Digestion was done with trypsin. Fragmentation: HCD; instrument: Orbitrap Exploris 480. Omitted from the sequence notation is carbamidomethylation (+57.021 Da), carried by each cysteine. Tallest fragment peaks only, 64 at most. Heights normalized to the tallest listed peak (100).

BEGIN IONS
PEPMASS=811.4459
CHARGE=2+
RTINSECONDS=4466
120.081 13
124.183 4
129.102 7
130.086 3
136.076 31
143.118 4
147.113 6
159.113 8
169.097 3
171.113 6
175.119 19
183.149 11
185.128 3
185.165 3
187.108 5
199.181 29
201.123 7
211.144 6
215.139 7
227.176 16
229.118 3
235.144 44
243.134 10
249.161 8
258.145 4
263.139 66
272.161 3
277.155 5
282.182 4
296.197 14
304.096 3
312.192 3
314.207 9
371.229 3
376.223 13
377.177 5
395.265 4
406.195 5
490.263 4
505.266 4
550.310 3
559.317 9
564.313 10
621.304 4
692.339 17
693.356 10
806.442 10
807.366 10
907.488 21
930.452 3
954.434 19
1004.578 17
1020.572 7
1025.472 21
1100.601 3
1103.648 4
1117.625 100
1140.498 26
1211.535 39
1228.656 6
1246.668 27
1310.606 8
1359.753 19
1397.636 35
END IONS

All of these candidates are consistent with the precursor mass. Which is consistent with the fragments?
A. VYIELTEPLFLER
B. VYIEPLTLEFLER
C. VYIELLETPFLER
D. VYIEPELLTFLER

The answer is VYIEPLTLEFLER, option B.

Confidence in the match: 99%
Peak identities:
175.119 → y1
564.313 → y4
693.356 → y5
806.442 → y6
907.488 → y7
1020.572 → y8
1117.625 → y9
559.317 → y9^2
1246.668 → y10
1359.753 → y11
263.139 → b2
376.223 → b3
505.266 → b4
1100.601 → y9-NH3
550.310 → y9-H2O^2
1228.656 → y10-H2O
235.144 → a2
183.149 → int PL-CO
211.144 → int PL
215.139 → int LT
243.134 → int IE
249.161 → int YI-CO
277.155 → int YI
312.192 → int PLT
406.195 → int YIE
120.081 → imm F
136.076 → imm Y
Looks chimeric with: IISVADAFDAMISDR, charge 2, m/z 812.41; its peaks: b2 227.176, b3 314.207, y3 377.177, y4 490.263, y5 621.304, y6 692.339, y7 807.366, y8 954.434, y9 1025.472, y10 1140.498, y11 1211.535, y12 1310.606, y13 1397.636